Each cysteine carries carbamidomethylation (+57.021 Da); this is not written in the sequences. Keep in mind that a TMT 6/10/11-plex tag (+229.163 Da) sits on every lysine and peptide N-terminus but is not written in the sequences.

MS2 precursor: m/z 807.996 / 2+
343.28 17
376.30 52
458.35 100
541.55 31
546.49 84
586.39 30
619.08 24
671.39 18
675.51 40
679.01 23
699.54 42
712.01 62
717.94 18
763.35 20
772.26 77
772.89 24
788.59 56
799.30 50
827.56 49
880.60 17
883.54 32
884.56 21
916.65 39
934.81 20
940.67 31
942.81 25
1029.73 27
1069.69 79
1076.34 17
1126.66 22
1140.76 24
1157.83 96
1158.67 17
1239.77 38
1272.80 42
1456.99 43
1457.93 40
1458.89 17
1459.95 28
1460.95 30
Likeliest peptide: LDQLQLEGLK
Confidence: firm, 99%
Modifications: only the fixed ones; Chemical formula: C67[13C]8H129N15[15N]2O21; Share of listed intensity explained: 63%; Protein: Calcium-independent phospholipase A2-gamma (PNPLA8, Q9NP80); Order not shown by the fragments: none
Ions assigned: y1 = 376.30, y3 = 546.49, y4 = 675.51, y5 = 788.59, y6 = 916.65, y7 = 1029.73, y8 = 1157.83, y9 = 1272.80, b1 = 343.28, b2 = 458.35, b3 = 586.39, b4 = 699.54, b5 = 827.56, b6 = 940.67, b7 = 1069.69, b8 = 1126.66, b9 = 1239.77, y8-NH3 = 1140.76, a4 = 671.39, precursor-H2O(2+) = 799.30, y8 13C = 1158.67

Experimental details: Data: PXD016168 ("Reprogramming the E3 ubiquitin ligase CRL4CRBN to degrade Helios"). The sample was sourced from Homo sapiens. Sample details: run type: fraction series; strain: Jurkat; material: cells; health: T-cell acute lymphoblastic leukemia cell line; time: 4 hours; tmt channels: vehicle (DMSO) x3, ALV1 1 µM, ALV2 1 µM; fraction: 21. The enzyme used for digestion was trypsin. Instrument and fragmentation method: Orbitrap Fusion Lumos, CID. Low-resolution MS/MS; allow 0.5 m/z on fragment masses.